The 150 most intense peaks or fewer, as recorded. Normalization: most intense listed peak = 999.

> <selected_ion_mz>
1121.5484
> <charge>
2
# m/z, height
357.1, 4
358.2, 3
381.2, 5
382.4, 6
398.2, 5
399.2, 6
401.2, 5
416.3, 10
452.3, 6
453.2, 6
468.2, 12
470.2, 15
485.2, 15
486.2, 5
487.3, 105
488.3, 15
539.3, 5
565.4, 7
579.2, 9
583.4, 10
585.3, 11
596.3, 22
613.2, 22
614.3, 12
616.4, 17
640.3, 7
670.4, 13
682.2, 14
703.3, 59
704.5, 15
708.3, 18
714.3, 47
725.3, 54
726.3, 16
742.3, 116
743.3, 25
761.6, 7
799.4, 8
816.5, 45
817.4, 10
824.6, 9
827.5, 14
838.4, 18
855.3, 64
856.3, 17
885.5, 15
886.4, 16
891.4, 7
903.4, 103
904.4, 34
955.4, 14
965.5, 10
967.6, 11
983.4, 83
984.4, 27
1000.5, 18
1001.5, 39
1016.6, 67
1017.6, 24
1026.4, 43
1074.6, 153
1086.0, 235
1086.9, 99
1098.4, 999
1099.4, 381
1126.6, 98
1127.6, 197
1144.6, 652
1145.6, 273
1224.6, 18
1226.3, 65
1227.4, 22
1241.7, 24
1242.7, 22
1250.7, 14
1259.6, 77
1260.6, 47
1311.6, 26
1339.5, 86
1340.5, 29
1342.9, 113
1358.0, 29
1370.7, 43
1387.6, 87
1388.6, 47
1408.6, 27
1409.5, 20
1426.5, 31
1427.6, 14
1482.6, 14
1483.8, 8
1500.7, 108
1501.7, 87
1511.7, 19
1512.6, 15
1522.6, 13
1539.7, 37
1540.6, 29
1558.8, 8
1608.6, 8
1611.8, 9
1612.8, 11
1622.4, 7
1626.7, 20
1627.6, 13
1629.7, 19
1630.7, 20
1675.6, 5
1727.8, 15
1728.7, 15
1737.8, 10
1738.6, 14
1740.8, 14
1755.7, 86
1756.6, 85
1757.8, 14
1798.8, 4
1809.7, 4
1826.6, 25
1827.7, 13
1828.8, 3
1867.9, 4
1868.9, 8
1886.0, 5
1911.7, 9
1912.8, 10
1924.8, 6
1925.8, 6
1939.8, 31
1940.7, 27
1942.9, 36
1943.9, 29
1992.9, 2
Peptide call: C(pyrocam)RGQQEIQDQLSLSEALQR
Chance of being right: 70%
Observed mass: 2241.082 Da
Peak identities: [(1098.4, "b_9"), (1144.6, "y_10"), (1099.4, "b_9+i"), (1145.6, "y_10+i"), (1127.6, "y_10-NH3"), (742.3, "b_6"), (1500.7, "y_13"), (487.3, "y_4"), (903.4, "y_8"), (1126.6, "y_10-H2O"), (1387.6, "y_12"), (1501.7, "y_13+i"), (1755.7, "b_15"), (1339.5, "b_11"), (1756.6, "b_15+i"), (983.4, "b_8"), (1259.6, "y_11"), (1016.6, "y_9"), (855.3, "b_7"), (703.3, "y_6"), (725.3, "b_6-NH3"), (714.3, "a_6"), (1260.6, "y_11+i"), (1388.6, "y_12+i"), (816.5, "y_7"), (1370.7, "y_12-NH3"), (1539.7, "b_13"), (1942.9, "y_17"), (904.4, "y_8+i"), (1426.5, "b_12"), (1939.8, "b_17"), (1340.5, "b_11+i"), (1943.9, "y_17+i"), (1540.6, "b_13+i"), (984.4, "b_8+i"), (1940.7, "b_17+i"), (1408.6, "b_12-H2O"), (1311.6, "a_11"), (743.3, "b_6+i"), (1826.6, "b_16"), (1241.7, "y_11-H2O"), (1017.6, "y_9+i"), (613.2, "b_5"), (596.3, "b_5-NH3"), (856.3, "b_7+i"), (726.3, "b_6-NH3+i"), (704.5, "y_6+i"), (488.3, "y_4+i"), (1427.6, "b_12+i"), (1827.7, "b_16+i"), (614.3, "b_5+i"), (817.4, "y_7+i")]

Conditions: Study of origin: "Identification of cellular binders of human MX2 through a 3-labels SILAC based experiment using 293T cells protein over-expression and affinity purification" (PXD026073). The sample was taken from Homo sapiens. Experimental condition: strain: 293T; material: cell lysate; extract: streptavidin affinity purification. Digest: trypsin. Run on LTQ Orbitrap Velos. Fragment m/z values are accurate only to about 0.5.